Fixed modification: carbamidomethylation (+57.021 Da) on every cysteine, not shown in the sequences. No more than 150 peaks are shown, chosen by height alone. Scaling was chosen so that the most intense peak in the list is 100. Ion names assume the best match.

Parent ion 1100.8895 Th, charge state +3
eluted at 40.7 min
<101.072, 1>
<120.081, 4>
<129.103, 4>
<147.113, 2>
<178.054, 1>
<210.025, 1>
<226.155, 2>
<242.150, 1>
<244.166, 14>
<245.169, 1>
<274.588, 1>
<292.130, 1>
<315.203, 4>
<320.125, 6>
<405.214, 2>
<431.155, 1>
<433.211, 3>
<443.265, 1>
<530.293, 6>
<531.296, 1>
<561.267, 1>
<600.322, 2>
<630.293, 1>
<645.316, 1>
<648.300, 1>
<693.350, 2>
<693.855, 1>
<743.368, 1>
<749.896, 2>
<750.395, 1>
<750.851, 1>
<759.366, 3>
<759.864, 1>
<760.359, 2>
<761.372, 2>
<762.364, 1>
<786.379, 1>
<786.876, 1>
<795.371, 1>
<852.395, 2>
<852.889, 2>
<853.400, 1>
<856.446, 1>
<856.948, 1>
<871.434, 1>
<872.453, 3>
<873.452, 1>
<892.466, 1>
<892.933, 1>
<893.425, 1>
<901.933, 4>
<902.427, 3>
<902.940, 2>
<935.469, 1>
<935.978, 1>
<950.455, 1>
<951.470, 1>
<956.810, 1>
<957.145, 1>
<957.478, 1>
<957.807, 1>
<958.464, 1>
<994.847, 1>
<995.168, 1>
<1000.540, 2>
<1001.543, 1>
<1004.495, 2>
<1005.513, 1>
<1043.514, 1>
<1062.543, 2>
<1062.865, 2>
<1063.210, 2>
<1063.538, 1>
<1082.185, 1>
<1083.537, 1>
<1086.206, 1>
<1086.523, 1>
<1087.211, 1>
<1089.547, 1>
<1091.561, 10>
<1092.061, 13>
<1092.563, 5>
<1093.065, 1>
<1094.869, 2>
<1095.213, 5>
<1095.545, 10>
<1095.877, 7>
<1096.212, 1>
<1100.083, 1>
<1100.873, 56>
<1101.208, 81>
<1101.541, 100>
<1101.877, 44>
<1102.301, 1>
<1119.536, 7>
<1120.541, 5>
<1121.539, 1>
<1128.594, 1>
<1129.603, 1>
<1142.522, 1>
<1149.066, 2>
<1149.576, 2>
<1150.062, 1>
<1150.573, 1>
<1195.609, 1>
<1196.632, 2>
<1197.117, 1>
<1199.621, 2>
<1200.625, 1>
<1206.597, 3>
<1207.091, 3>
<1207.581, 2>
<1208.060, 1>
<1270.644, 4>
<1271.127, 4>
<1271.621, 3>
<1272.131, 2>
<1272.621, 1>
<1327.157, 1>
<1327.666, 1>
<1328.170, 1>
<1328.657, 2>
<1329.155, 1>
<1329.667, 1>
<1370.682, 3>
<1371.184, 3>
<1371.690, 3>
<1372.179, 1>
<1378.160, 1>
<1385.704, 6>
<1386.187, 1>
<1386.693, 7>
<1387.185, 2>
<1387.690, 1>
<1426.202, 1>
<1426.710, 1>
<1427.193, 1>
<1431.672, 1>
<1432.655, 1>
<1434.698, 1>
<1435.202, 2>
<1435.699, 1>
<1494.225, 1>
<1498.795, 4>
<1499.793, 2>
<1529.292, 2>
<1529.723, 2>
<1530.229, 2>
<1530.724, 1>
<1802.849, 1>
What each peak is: y1 at 147.113, y22²⁺ at 1206.597, y23²⁺ at 1271.127, y25²⁺ at 1385.704, y28²⁺ at 1529.292, y1-H2O at 129.103, y26-H2O²⁺ at 1426.202, b7-NH3 at 743.368, b8-H2O at 871.434, b18-H2O²⁺ at 935.469, b24-H2O²⁺ at 1270.644, b25-H2O²⁺ at 1327.157, prec-H2O³⁺ at 1094.869, imm Q at 101.072, b18-H2O²⁺ M+1 at 935.978, y22²⁺ M+1 at 1207.091, y23²⁺ M+1 at 1271.621, y23²⁺ M+2 at 1272.131, b25-H2O²⁺ M+1 at 1327.666, b25-H2O²⁺ M+2 at 1328.170, y26-H2O²⁺ M+1 at 1426.710
Leading candidate: SRTSVQTEDDQLIAGQSARAIMAQLPQEEK
Confidence: possible, 60%
Measured neutral mass: 3299.647 Da

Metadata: Species of origin: Homo sapiens. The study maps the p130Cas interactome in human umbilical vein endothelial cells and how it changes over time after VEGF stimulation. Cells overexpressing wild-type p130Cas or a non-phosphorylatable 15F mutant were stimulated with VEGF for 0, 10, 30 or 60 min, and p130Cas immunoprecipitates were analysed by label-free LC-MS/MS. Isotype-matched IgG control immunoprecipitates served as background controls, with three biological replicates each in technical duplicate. Recorded for this sample: strain: HUVEC; material: endothelial cell lysate immunoprecipitate; treatment: VEGF; time: 60 min; extract: control IP (mouse IgG); method: nanoLC-MS/MS Q Exactive, label-free DDA. Protease: trypsin. For these spectra the fragmentation method was HCD.